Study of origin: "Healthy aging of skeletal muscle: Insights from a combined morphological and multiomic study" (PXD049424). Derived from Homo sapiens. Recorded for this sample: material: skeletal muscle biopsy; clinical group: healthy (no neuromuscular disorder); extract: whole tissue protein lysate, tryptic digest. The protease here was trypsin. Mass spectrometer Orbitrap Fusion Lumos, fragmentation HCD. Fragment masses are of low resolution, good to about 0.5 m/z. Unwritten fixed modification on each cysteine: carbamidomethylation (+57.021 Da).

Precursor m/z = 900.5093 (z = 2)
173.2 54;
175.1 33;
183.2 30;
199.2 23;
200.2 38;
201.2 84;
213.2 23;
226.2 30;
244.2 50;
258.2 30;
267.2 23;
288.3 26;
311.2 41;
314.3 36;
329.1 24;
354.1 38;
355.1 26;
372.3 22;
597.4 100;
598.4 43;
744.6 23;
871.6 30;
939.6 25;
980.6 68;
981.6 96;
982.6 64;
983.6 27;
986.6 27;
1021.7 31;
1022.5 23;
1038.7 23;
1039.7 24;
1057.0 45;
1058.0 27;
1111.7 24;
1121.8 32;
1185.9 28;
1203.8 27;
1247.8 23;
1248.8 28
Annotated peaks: 244.2 -> y2 +PK | 372.3 -> y3 +Q | 597.4 -> y5 +PQ | 939.6 -> y8 +DKV | 1038.7 -> y9 +V | 201.2 -> b2 +SL | 314.3 -> b3 +L | 1203.8 -> b11 | 226.2 -> y2-H2O | 183.2 -> b2-H2O | 173.2 -> a2 | 598.4 -> y5 13C
Peptide call: SLLSFDVVDKVPQQPK
Match confidence: 90%
Modifications: none
Precursor error: +11.7 ppm
Share of listed intensity explained: 36%
Bonds covered: 7 of 15
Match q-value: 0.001
Protein: Cardiomyopathy-associated protein 5 (CMYA5, Q8N3K9)
Residues: 2374-2389
Precursor neutral mass: 1799.004 Da
Order taken from the database: S1-L2, S4-V7, D9-V11, P12-Q13, P15-K16